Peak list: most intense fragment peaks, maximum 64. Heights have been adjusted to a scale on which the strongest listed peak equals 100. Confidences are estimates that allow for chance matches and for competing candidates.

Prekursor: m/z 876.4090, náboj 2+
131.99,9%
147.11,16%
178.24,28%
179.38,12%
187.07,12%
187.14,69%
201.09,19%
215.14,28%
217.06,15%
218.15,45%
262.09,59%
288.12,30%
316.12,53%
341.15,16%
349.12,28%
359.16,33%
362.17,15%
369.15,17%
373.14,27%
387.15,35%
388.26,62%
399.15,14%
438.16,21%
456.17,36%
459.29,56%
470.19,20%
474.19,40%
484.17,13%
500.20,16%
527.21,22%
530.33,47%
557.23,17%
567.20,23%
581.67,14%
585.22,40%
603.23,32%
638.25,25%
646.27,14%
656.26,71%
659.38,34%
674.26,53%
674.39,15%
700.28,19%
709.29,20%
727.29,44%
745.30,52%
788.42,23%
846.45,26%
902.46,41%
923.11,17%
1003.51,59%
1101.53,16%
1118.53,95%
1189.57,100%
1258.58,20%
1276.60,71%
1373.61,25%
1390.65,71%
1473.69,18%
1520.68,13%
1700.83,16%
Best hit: TLM(ox)NSADTNEEAAGLAK [0.99]
Molecular formula: C70H118N20O30S
Calculated monoisotopic mass: 1750.8043 Da
Share of listed intensity explained: 56%
Bond coverage: 14 of 16
Protein match: Endoplasmic reticulum transmembrane protein (4D656, G5EBI0)
Taxon: Caenorhabditis elegans
Precursor neutral mass: 1750.803 Da
Assignments: 147.11 [y1 +K]; 218.15 [y2 +A]; 388.26 [y4 +GL]; 459.29 [y5 +A]; 530.33 [y6 +A]; 659.38 [y7 +E]; 788.42 [y8 +E]; 902.46 [y9 +N]; 1003.51 [y10 +T]; 1118.53 [y11 +D]; 1189.57 [y12 +A]; 1276.60 [y13 +S]; 1390.65 [y14 +N]; 215.14 [b2 +TL]; 362.17 [b3 +M(ox)]; 1258.58 [y13-H2O]; 1373.61 [y14-NH3]; 1473.69 [y15-CH4SO]; 187.14 [a2]; 187.07 [internal AD]; 201.09 [internal EA]; 262.09 [internal M(ox)N]; 288.12 [internal ADT]; 349.12 [internal M(ox)NS]; 373.14 [internal NEE]; 474.19 [internal TNEE]

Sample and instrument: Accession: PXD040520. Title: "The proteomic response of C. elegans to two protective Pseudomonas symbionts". The sample was taken from Caenorhabditis elegans. Sample conditions: material: whole body; genotype: wild type; treatment: Escherichia coli OP50 (control); time: 12 h post L4 (young adult); medium: peptone-free medium plates. Protease used: trypsin. The instrument in this experiment was Orbitrap Fusion Lumos; ions were fragmented by HCD.